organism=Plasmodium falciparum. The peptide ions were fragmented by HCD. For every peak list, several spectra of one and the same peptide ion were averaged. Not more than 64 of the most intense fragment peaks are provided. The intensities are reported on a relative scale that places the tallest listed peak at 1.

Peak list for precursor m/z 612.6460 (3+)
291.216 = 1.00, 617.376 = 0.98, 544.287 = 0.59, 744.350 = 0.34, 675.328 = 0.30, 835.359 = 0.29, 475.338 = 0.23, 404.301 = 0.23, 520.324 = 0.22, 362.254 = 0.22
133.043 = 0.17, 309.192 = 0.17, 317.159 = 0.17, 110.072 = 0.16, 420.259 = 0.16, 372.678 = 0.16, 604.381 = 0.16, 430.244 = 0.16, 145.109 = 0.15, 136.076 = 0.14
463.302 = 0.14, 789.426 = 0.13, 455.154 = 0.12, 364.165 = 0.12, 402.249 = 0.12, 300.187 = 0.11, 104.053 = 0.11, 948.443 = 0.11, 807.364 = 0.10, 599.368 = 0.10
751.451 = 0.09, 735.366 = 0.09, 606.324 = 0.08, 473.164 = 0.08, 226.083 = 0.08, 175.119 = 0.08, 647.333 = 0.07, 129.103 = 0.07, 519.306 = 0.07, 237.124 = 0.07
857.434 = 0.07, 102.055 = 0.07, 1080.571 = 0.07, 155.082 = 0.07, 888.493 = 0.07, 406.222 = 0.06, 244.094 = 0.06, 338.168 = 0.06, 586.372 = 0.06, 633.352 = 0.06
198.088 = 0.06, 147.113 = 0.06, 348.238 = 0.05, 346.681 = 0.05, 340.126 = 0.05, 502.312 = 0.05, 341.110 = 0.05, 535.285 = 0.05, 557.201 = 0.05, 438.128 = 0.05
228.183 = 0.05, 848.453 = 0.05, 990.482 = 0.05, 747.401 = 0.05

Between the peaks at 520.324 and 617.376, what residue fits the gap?
A difference of 97.052 is observed; it matches proline (P), residue mass 97.053.

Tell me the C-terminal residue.
That is lysine (K).

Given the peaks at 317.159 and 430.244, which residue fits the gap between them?
The difference is 113.085, which corresponds to leucine or isoleucine (L/I), residue mass 113.084.

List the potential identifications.
[iTRAQ4plex]-GDINMC[Carbamidomethyl]IVGDPGTAK[iTRAQ4plex] [0.99]

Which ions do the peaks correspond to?
291.216: y1
617.376: y5
544.287: b4
675.328: b5
835.359: b6
520.324: y4
362.254: y2
133.043: immonium C(cam)
309.192: y5^2+
317.159: b2
430.244: b3
145.109: tag ion
463.302: y3
789.426: y7
402.249: a3
300.187: y5-H2O^2+
104.053: immonium M
948.443: b7
807.364: a6
599.368: y5-H2O
647.333: a5
155.082: int(PG)
888.493: y8
502.312: y4-H2O

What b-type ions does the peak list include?
b2, b3, b4, b5, b6 and b7.